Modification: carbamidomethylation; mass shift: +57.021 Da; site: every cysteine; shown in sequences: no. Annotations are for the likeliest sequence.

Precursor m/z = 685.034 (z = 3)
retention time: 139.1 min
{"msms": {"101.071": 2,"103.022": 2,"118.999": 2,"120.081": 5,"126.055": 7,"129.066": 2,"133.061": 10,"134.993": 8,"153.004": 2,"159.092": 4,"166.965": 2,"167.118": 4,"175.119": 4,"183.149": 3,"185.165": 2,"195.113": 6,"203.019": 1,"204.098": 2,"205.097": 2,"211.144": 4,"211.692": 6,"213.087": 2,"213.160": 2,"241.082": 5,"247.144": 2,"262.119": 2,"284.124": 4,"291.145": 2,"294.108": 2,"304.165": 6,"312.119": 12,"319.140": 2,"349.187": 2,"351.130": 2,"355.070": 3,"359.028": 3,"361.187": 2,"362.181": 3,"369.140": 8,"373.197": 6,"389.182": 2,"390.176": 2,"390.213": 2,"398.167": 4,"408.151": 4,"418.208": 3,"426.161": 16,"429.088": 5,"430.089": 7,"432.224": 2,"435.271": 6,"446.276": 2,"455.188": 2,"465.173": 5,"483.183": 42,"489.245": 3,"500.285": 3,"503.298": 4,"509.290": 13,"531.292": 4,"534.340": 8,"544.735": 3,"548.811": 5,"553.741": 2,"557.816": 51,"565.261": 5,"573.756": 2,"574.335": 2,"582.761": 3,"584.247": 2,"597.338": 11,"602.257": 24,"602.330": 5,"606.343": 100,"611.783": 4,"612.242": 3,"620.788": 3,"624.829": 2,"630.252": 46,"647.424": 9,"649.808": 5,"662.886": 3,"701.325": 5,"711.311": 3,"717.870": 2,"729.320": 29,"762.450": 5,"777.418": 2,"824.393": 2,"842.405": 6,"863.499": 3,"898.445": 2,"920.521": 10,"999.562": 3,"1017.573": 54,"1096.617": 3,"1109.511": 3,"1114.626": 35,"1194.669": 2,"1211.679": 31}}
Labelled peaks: {"imm. Q": 101.071, "imm. F": 120.081, "AG internal": 129.066, "PP-CO internal": 167.118, "y1": 175.119, "LP-CO internal": 183.149, "VL-CO internal": 185.165, "PP internal": 195.113, "GF internal": 205.097, "LP internal": 211.144, "a2": 213.087, "VL internal": 213.160, "b2": 241.082, "FV internal": 247.144, "GGF internal": 262.119, "a3": 284.124, "b3-H2O": 294.108, "GFV internal": 304.165, "b3": 312.119, "GGGF internal": 319.140, "PPPG internal": 349.187, "b4-H2O": 351.130, "GGFV internal": 361.187, "b4": 369.140, "a5": 398.167, "b5-H2O": 408.151, "b5": 426.161, "y3": 435.271, "a6": 455.188, "b6-H2O": 465.173, "b6": 483.183, "y9-H2O 2+": 500.285, "y9 2+": 509.290, "y4": 534.340, "y10-H2O 2+": 548.811, "y10 2+": 557.816, "PPPGTD internal": 565.261, "y11-H2O 2+": 597.338, "a7": 602.257, "y11 2+": 606.343, "b7-H2O": 612.242, "b7": 630.252, "y5": 647.424, "y12 2+": 662.886, "a8": 701.325, "b8-H2O": 711.311, "b8": 729.320, "y6": 762.450, "b9-H2O": 824.393, "b9": 842.405, "y7": 863.499, "y8": 920.521, "y9-H2O": 999.562, "y9": 1017.573, "y10-H2O": 1096.617, "y10": 1114.626, "y11": 1211.679}
Candidates:
1) (pyro)-QEAGGGFVLPPPGTDLVFLR [almost certain, 99%]
Molecular formula: C96H145N23O27; Monoisotopic mass: 2052.0680 Da; Share of listed intensity explained: 82%; Organism: Homo sapiens; Precursor neutral mass: 2052.080 Da; Residues whose order the peaks leave open: Q1-E2, F18-L19

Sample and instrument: Origin (species): Homo sapiens. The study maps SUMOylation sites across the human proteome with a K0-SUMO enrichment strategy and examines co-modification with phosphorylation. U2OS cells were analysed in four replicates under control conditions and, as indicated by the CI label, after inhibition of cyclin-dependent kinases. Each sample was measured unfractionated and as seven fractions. Conditions of this sample: strain: U2OS; material: cells; extract: SUMO-modified peptides enriched; method: Q Exactive HF, unfractionated; fraction: unfractionated. The digestion used trypsin. MS2 fragmentation method: HCD.